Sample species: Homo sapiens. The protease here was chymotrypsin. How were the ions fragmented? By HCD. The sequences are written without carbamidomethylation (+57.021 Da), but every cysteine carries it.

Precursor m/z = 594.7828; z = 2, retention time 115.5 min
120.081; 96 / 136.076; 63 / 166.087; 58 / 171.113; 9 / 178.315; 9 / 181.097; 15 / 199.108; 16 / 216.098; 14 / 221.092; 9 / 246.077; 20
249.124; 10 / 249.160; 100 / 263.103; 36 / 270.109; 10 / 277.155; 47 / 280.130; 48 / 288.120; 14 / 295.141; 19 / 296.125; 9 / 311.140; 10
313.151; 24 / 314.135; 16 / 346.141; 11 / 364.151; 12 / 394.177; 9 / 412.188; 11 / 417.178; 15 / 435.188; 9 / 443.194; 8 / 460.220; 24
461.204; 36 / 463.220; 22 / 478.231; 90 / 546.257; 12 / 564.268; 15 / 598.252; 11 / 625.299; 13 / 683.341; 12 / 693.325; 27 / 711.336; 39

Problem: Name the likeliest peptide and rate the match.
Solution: YLADTFPTNF (0.99)

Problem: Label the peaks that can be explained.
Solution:
imm. F: 120.081
imm. Y: 136.076
y1: 166.087
internal PT-CO: 171.113
internal PT-H2O: 181.097
internal PT: 199.108
internal TN: 216.098
internal TF: 249.124
a2: 249.160
y2-NH3: 263.103
internal ADT-H2O: 270.109
b2: 277.155
y2: 280.130
internal ADT: 288.120
internal PTN-H2O: 295.141
internal PTN: 313.151
y3-NH3: 364.151
internal ADTF: 435.188
y4-H2O: 460.220
y4-NH3: 461.204
b4: 463.220
y4: 478.231
b5-H2O: 546.257
b5: 564.268
y5: 625.299
a6: 683.341
b6-H2O: 693.325
b6: 711.336